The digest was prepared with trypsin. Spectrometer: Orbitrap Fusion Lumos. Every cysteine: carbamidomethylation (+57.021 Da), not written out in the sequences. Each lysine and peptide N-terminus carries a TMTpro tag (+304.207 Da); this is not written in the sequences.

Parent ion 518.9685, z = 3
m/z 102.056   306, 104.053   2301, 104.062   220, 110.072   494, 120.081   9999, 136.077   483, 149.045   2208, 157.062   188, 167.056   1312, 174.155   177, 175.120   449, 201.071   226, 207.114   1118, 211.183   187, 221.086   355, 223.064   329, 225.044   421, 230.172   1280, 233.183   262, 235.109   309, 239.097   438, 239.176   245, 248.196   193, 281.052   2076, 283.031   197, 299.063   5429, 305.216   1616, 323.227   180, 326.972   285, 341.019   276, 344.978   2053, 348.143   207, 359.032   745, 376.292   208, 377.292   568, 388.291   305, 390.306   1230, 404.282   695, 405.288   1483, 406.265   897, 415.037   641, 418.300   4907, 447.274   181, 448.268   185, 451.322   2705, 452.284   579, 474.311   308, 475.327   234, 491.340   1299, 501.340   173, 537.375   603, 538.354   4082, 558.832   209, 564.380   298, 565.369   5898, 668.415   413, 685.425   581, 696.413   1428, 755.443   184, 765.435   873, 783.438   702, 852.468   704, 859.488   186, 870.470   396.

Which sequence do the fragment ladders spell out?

The precursor at m/z 518.9685 with charge 3+ has a neutral mass of 1553.884 Da.

Stepping through the y ions from the C-terminus, beginning from water plus a proton (19.018):
y1 451.322: +432.304 = K(+304.21)
y2 538.354: +87.032 = S
y3 685.425: +147.071 = F
y5 859.488: +174.063 = perhaps S + S
The last y ion falls 695.40 short of MH+, which corresponds to an unread stretch

b ions read from the N-terminal end; the starting point is a proton (1.007):
b1 418.300: +417.293 = L/I with the terminal +304.21
b2 565.369: +147.069 = F
b3 696.413: +131.044 = M
b4 783.438: +87.025 = S
b5 870.470: +87.032 = S
(MH+ - H2O) less the final b ion: 666.41 = an unread stretch

The peptide in the match is LFMSSFSK, at 1553.877 Da by calculation. The mass differences alone cannot distinguish L from I.

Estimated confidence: 0.99
Fragment ions:
104.05: Imm-M
120.08: Imm-F
207.11: internal SF-CO
235.11: internal SF
305.22: whole tag
390.31: a1
418.30: b1
451.32: y1
537.38: a2
538.35: y2
565.37: b2
668.42: a3
685.43: y3
696.41: b3
755.44: a4
765.44: b4-H2O
783.44: b4
852.47: b5-H2O
859.49: y5
870.47: b5